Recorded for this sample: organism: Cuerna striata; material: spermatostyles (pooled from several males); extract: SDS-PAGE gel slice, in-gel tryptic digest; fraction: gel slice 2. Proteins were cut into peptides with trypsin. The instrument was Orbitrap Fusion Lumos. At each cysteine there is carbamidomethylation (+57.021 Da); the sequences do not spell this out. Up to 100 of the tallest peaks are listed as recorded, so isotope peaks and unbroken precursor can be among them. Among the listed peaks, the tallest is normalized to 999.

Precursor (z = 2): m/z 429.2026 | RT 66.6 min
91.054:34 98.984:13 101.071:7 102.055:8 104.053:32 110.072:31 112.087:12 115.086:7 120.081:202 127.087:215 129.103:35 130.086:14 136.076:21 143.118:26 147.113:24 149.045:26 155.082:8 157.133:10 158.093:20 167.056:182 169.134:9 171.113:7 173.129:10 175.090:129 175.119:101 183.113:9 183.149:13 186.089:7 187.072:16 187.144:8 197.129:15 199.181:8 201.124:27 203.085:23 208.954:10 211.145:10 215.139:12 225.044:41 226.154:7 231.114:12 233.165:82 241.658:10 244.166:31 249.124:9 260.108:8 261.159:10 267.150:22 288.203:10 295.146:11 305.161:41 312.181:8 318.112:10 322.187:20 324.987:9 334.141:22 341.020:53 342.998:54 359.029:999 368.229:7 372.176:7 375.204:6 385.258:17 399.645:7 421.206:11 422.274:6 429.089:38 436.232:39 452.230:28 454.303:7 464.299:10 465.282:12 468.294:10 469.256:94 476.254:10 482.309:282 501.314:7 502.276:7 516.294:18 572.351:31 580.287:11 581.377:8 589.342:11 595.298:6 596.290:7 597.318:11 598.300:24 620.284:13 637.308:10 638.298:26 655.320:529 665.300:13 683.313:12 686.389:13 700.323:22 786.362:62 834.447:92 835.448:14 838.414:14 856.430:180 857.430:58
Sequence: AMGEFFR (secure, 99%)
Calculated monoisotopic mass: 856.3902 Da | Precursor error: +0.6 ppm | Share of listed intensity explained: 31% | Backbone bonds with an ion: 6 of 6 | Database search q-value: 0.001 | Observed mass: 856.391 Da
Marked peaks: 655.320 y5, 120.081 imm(F), 175.090 a2, 175.119 y1, 469.256 y3, 786.362 y6, 305.161 y2-NH3, 104.053 imm(M), 452.230 y3-NH3, 638.298 y5-NH3, 598.300 y4, 203.085 b2, 334.141 internal-GEF, 322.187 y2, 158.093 y1-NH3, 112.087 imm(R-NH3), 580.287 y4-H2O, 637.308 y5-H2O, 318.112 internal-MGE, 102.055 imm(E), 260.108 b3